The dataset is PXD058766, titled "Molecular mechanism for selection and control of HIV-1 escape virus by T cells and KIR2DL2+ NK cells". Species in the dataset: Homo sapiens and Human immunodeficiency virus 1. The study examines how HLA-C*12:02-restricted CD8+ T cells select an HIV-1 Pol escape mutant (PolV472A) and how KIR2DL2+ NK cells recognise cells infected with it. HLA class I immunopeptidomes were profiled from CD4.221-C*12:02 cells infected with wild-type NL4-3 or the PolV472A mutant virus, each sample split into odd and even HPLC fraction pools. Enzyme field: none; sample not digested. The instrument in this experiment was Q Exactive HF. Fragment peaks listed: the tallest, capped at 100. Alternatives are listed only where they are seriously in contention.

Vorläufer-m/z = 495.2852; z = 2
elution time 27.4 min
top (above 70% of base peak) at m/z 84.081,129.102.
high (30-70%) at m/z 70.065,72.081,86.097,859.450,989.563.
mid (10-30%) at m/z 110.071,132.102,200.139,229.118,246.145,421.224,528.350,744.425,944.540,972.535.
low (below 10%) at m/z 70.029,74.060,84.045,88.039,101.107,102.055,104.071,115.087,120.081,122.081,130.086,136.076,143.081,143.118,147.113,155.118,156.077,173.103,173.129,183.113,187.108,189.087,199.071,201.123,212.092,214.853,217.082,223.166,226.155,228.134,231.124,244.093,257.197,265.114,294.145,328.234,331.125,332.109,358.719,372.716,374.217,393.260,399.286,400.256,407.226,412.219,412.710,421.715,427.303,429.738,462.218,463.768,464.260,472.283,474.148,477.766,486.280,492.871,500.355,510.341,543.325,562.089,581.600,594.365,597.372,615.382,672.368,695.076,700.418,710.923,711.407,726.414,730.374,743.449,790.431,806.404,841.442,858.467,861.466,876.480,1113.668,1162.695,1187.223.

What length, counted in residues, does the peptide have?
Residue count: 9.

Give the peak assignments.
72.08 [V immonium]; 74.06 [T immonium]; 84.05 [E-H2O immonium]; 84.08 [K-NH3 immonium]; 86.10 [L/I immonium]; 101.11 [a1]; 102.06 [E immonium]; 132.10 [y1]; 183.11 [b2-NH3]; 200.14 [b2]; 228.13 [y2-H2O]; 229.12 [y2-NH3]; 246.15 [y2]; 328.23 [b3]; 331.13 [int. SEN]; 372.72 [b7++]; 400.26 [int. AKTV]; 421.22 [b8-NH3++]; 429.74 [b8++]; 462.22 [y4]; 486.28 [p-H2O++]; 500.36 [a5]; 510.34 [b5-H2O]; 528.35 [b5]; 597.37 [b6-H2O]; 615.38 [b6]; 726.41 [b7-H2O]; 744.43 [b7]; 790.43 [y7]; 841.44 [b8-NH3]; 858.47 [b8]; 861.47 [y8]; 989.56 [p]

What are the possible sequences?
KAKTVSENL
ID confidence: almost certain
Next best: nothing close

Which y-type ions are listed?
y1, y2, y4, y7 and y8.

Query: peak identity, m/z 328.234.
The ion at m/z 328.234 is b3, corresponding to the first 3 residues (KAK), charge 1+.